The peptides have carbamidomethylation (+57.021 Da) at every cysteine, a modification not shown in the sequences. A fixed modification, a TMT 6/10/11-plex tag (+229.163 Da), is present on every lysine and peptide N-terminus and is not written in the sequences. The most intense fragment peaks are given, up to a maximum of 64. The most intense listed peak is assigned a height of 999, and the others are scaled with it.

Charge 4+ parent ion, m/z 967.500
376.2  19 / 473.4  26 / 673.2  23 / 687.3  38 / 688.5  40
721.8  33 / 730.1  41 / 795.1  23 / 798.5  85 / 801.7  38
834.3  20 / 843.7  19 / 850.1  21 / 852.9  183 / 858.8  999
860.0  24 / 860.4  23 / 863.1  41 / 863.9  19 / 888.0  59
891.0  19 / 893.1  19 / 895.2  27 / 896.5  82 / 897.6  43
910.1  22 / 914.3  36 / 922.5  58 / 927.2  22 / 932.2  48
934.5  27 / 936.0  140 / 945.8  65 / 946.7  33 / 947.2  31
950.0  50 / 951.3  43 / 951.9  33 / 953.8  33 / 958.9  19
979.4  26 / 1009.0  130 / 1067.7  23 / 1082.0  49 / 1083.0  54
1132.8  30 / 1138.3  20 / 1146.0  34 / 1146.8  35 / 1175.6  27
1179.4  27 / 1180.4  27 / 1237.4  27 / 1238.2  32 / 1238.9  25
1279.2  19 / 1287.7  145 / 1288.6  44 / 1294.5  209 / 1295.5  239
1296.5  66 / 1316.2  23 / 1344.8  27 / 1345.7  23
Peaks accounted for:
  376.2 y1
  473.4 y2
  687.3 b4
  798.5 y10^2+
  852.9 b13^2+
  858.8 y18^3+
  979.4 b6
  1009.0 y13^2+
  1082.0 y14^2+
  1238.9 y17^2+
  1294.5 b9
  1344.8 y19^2+
Proposed peptides:
  LSQEYESIDPGQQFTW[Trp->Kynurenin]EHSNLEANKPK 85%
  anything else 15%
Modifications: oxidation to kynurenine on W16
Theoretical neutral mass: 3865.9731 Da
Share of listed intensity explained: 46%
Bonds covered: 10 of 26
Protein: Receptor-type tyrosine-protein phosphatase S (Ptprs, B0V2N1)
Protein's organism: Mus musculus
Precursor neutral mass: 3865.971 Da
Order not fixed by the main ion series: L1-E4, Y5-E6, S7-I8, G11-Q13, T15-E17, H18-K25

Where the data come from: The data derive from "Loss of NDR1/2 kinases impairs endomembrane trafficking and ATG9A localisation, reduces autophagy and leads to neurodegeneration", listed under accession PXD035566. Source organism: Mus musculus. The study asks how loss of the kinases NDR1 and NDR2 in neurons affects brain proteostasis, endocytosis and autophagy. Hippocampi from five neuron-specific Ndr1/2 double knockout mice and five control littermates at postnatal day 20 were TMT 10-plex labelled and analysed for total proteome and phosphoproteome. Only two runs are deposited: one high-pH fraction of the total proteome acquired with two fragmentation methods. Recorded for this sample: strain: C57BL/6J background; material: hippocampus; time: postnatal day 20; extract: total proteome (phospho-enrichment flow-through), high-pH reversed-phase fraction; tmt mix: 5 control and 5 Ndr1/2 double knockout hippocampi; fraction: high-pH fraction 4. Protease: trypsin. Measured on Orbitrap Eclipse (CID). Low-resolution MS/MS; allow 0.5 m/z on fragment masses.